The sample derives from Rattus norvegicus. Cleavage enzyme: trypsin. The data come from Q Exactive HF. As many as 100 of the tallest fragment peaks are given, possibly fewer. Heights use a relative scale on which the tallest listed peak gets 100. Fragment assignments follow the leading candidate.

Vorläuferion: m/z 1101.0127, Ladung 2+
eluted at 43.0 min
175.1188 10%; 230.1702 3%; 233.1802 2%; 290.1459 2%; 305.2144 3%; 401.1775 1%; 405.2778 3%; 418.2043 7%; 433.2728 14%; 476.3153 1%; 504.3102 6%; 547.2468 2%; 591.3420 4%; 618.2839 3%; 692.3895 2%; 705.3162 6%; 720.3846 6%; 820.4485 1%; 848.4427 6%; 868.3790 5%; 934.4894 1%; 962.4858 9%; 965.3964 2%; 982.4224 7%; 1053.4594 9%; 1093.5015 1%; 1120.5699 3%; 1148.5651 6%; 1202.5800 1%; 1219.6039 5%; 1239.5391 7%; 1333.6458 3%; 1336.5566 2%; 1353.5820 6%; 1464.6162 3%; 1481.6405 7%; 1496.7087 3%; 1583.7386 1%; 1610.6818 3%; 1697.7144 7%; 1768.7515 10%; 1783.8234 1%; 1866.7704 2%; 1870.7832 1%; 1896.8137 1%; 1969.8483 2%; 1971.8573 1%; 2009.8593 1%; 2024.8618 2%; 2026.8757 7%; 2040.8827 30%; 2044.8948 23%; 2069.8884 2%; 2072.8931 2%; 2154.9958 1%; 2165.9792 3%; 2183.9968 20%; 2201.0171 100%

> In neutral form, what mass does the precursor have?
First m/z − 1.00728, then × 2: 2200.011 Da.

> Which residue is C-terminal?
Arginine, symbol R.

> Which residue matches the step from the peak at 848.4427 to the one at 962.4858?
It works out to 114.0431, which fits asparagine (N) (residue mass 114.0429).

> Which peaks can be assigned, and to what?
175.12	y1
290.15	y2
305.21	whole tag
401.18	y3-NH3
405.28	a1
418.20	y3
433.27	b1
476.32	a2
504.31	b2
547.25	y4
591.34	b3
618.28	y5
692.39	a4
705.32	y6
720.38	b4
820.45	a5
848.44	b5
868.38	y7
934.49	a6
962.49	b6
965.40	y8-NH3
982.42	y8
1053.46	y9
1120.57	a7
1148.57	b7
1202.58	b8-NH3
1219.60	b8
1239.54	y10
1333.65	b9
1336.56	y11-NH3
1353.58	y11
1464.62	y12-NH3
1481.64	y12
1496.71	b10
1583.74	b11
1610.68	y13
1697.71	y14
1768.75	y15
1783.82	b13
2201.02	parent

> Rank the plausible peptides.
{"(+304.21)-QASEQNWANYSAEQN(+0.98)R": 0.99}

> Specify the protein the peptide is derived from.
Gap junction alpha-1 protein (Gja1, P08050), residues 304 to 319.

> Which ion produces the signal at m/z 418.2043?
For m/z 418.2043, the assignment is y3: the last 3 residues (QNR), charge 1+.